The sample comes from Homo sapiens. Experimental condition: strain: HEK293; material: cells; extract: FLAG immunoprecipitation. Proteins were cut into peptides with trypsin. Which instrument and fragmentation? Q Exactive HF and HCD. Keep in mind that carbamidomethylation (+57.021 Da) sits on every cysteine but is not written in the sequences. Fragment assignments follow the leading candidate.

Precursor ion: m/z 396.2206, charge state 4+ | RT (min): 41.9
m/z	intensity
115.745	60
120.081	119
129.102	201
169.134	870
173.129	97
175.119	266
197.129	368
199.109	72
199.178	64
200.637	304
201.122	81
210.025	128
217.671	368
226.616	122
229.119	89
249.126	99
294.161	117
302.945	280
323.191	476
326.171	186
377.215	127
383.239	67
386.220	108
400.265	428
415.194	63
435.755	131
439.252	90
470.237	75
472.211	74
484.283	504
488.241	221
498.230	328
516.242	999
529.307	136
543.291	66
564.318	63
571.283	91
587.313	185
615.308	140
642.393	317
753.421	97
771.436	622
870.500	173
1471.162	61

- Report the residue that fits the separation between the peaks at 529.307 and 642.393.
  The residue mass of leucine or isoleucine (L/I) is 113.084, which matches the gap of 113.086.

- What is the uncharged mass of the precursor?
  (m/z − 1.00728) × 4 = 1580.853 Da.

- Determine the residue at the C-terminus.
  R, arginine.

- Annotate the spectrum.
  y1 (175.119) | y3 (400.265) | y3^2 (200.637) | y4 (529.307) | y5 (642.393) | y6 (771.436) | y6^2 (386.220) | y7 (870.500) | y7^2 (435.755) | y8^2 (484.283) | y8^3 (323.191) | b3 (415.194) | b4 (516.242) | b5 (615.308) | y3-17 (383.239) | y6-18 (753.421) | y6-18^2 (377.215) | b4-18 (498.230) | a5 (587.313) | internal-VP-28 (169.134) | internal-TV-28 (173.129) | internal-VP (197.129) | internal-TV (201.122) | internal-VE (229.119) | internal-PVE (326.171) | internal-PVEL (439.252)

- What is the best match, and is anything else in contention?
  ERETVPVELEPKR
Conf.: confident, 99%

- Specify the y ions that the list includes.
  y1, y3, y4, y5, y6, y7 and y8.

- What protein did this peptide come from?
  OTU domain-containing protein 4 (OTUD4, Q01804), residues 971 to 983.